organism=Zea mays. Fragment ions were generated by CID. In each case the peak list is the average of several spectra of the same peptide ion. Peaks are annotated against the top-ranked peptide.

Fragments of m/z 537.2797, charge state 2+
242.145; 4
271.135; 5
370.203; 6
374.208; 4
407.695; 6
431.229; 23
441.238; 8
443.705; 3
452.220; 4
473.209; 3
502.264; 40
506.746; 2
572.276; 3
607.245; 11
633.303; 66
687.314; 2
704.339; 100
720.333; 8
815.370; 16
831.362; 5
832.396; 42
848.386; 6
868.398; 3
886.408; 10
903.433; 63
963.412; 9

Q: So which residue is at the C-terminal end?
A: R = arginine.

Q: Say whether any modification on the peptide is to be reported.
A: No, there is none to report.

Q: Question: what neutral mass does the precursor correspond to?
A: In daltons, 1072.545, from (m/z − 1.00728) × 2.

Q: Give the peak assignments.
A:
m/z 242.145: b3
m/z 271.135: AQA internal
m/z 370.203: b4
m/z 374.208: y3
m/z 431.229: y4
m/z 441.238: b5
m/z 443.705: y9-NH3²⁺
m/z 452.220: y9²⁺
m/z 502.264: y5
m/z 572.276: b6
m/z 633.303: y6
m/z 687.314: y7-NH3
m/z 704.339: y7
m/z 815.370: y8-NH3
m/z 832.396: y8
m/z 886.408: y9-NH3
m/z 903.433: y9

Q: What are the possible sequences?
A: AVAQAMAGAQR
Confidence: firm, 99%
Alternatives: none in contention

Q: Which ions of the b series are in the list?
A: b3, b4, b5 and b6.

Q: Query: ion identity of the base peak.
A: The ion observed at m/z 704.339 is y7. It represents the last 7 residues (AMAGAQR), charge 1+.

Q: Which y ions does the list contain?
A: y3, y4, y5, y6, y7, y8 and y9.

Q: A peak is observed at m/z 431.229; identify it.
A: m/z 431.229 is labelled y4, which refers to the last 4 residues (GAQR), charge 1+.